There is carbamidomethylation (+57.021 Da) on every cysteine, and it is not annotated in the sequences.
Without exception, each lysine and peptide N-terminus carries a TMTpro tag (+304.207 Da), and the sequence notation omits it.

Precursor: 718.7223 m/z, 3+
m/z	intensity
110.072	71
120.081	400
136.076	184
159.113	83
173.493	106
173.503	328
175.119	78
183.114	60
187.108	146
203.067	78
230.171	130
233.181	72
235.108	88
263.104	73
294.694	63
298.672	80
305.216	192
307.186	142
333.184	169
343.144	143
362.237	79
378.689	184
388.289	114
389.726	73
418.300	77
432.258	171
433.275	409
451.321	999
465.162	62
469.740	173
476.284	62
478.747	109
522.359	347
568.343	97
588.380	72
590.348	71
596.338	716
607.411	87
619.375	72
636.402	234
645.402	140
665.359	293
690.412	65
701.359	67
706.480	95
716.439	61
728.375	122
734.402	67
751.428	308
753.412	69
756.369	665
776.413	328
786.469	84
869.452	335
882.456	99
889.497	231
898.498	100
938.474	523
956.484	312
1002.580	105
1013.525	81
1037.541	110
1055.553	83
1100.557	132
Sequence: LGDGELLFECAGHK (99%)
Chemical formula: C83[13C]14H154N20[15N]4O28S
Explained intensity: 25%
Cleavages seen: 9 of 13
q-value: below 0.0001
Observed mass: 2153.145 Da
Residues the ladder does not order: G2-D3, G4-E5, F8-C10
Annotated peaks: y1+ at 451.321 | Imm-F at 120.081 | b5+ at 776.413 | b6+ at 889.497 | intact tag at 305.216 | y3+ at 645.402 | b7+ at 1002.580 | b1+ at 418.300 | y2+ at 588.380 | b3+ at 590.348 | Imm-H at 110.072 | y2++ at 294.694 | y4+ at 716.439
Looks chimeric with: GAYCLSVSDFDNAK (3+), giving b2+ at 433.275 | y2+ at 522.359 | b3+ at 596.338 | y3+ at 636.402 | y4+ at 751.428 | b4+ at 756.369 | b5+ at 869.452 | y5+ at 898.498 | b6+ at 956.484 | y6+ at 1013.525 | b7+ at 1055.553 | y7+ at 1100.557

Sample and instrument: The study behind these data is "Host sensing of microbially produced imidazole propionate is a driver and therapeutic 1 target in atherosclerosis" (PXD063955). Sample from Mus musculus. The peptides come from proteins digested with trypsin. Instrument: Orbitrap Fusion (fragmentation by HCD).